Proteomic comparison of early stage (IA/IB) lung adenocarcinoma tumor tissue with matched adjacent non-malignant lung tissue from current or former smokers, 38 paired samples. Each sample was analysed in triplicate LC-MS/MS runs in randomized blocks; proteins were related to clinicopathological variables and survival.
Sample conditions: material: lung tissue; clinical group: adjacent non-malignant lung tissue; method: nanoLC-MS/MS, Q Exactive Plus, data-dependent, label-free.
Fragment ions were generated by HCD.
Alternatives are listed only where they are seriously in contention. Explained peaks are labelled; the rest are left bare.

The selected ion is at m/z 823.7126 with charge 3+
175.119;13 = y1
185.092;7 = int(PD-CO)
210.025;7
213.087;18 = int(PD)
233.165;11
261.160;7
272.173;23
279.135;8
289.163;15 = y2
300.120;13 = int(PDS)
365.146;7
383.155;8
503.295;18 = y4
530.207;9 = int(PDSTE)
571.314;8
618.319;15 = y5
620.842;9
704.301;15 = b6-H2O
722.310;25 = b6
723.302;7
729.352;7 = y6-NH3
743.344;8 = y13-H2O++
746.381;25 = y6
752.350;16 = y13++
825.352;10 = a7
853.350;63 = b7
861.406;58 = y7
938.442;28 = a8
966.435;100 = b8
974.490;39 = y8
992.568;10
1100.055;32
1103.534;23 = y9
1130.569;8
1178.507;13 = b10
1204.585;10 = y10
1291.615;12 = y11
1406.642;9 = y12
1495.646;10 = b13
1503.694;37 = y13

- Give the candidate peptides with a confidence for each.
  {"RN[Deamidated]DYATMLPDSTEIDQDTINR": "99%"}